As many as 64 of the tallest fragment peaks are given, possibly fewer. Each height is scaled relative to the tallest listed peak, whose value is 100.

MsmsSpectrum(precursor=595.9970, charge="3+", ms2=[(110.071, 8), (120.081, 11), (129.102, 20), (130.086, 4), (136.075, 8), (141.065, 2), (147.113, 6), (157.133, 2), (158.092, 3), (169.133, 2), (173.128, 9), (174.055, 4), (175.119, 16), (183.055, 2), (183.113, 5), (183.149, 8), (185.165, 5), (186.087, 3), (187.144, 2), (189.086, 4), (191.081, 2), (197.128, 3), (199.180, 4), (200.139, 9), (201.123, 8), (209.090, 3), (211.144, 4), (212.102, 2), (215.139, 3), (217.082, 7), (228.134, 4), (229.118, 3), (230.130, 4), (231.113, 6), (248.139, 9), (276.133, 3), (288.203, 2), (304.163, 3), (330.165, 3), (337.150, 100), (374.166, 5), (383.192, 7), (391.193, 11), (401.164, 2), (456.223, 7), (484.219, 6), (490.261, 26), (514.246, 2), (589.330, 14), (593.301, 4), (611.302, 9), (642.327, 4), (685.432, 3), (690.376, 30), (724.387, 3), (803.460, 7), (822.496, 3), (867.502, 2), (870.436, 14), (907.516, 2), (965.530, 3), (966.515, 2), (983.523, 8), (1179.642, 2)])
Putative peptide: KMPIGDIDLLTVVSER (99%)
Theoretical neutral mass: 1784.9706 Da
Intensity explained: 34%
Bonds covered: 9 of 15
Stretches of unproven order: K1-D6, I7-D8
Assignments:
y1-NH3 158.092
y1 175.119
y2 304.163
y3-NH3 374.166
internal PIGD 383.192
y3 391.193
internal GDID 401.164
y4 490.261
y5 589.330
internal PIGDID 611.302
b6 642.327
y6 690.376
y7 803.460
b8 870.436
b9 983.523
b11-H2O 1179.642

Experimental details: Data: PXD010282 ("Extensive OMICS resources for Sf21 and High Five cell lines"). Organisms in this study: Spodoptera frugiperda and Trichoplusia ni. The protein sample was treated with trypsin for digestion. Where isotope peaks gave a fragment's charge, it was converted to its singly charged m/z.